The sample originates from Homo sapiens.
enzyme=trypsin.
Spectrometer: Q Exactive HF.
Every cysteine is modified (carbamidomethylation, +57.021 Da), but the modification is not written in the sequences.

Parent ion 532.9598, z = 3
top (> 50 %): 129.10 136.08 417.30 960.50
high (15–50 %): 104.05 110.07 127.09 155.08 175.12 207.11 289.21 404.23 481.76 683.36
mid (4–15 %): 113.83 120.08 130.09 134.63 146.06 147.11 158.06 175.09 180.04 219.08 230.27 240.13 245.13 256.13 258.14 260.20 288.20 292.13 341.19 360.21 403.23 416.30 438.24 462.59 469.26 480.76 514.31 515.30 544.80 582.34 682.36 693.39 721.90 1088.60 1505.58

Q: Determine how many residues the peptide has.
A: 15 residues.

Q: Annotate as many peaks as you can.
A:
110.07	imm(H)
120.08	imm(F)
127.09	a2
155.08	b2
175.12	y1
256.13	int GPT
360.21	y5^2
462.59	y12^3
469.26	y3
480.76	y8^2
544.80	y9^2
582.34	y4
693.39	y12^2
721.90	y13^2
960.50	y8
1088.60	y9

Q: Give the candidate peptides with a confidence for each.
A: GPGPTVKPSGHLFFR
Posterior probability: 99%